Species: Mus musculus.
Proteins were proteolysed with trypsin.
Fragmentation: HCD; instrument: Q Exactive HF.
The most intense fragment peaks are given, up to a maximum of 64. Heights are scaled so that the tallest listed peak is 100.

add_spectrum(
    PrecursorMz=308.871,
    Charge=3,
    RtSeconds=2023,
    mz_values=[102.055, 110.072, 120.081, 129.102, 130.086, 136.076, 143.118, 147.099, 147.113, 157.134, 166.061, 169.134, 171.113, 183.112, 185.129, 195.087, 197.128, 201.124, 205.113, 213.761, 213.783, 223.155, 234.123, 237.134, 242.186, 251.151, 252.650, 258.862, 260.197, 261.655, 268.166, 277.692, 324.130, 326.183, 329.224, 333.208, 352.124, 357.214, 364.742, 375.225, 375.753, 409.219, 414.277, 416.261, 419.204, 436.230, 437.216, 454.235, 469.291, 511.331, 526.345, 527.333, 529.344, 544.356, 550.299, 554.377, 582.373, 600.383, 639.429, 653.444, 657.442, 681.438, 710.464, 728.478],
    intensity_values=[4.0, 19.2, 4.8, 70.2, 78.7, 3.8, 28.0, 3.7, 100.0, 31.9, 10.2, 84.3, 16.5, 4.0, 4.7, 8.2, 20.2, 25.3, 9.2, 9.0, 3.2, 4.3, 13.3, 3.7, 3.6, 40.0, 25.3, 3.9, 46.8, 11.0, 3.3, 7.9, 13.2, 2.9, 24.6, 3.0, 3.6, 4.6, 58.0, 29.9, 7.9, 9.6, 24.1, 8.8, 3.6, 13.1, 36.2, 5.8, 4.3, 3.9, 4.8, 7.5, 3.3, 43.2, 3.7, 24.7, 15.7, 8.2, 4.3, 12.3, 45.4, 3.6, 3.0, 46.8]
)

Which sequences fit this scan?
{"PVALARGIK": 0.99}

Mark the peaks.
129.102 y1-H2O | 130.086 y1-NH3 | 143.118 internal-VA-CO | 147.113 y1 | 157.134 internal-AL-CO | 169.134 a2 | 171.113 internal-VA | 185.129 internal-AL | 197.128 b2 | 242.186 y2-H2O | 260.197 y2 | 268.166 b3 | 329.224 y6++ | 333.208 b7++ | 364.742 y7++ | 414.277 y8++ | 527.333 y5-NH3 | 544.356 y5 | 657.442 y6 | 728.478 y7

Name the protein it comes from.
Lipoamide acyltransferase component of branched-chain alpha-keto acid dehydrogenase complex, mitochondrial (Dbt, P53395), residues 296 to 304.

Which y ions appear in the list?
y1, y2, y5, y6, y7 and y8.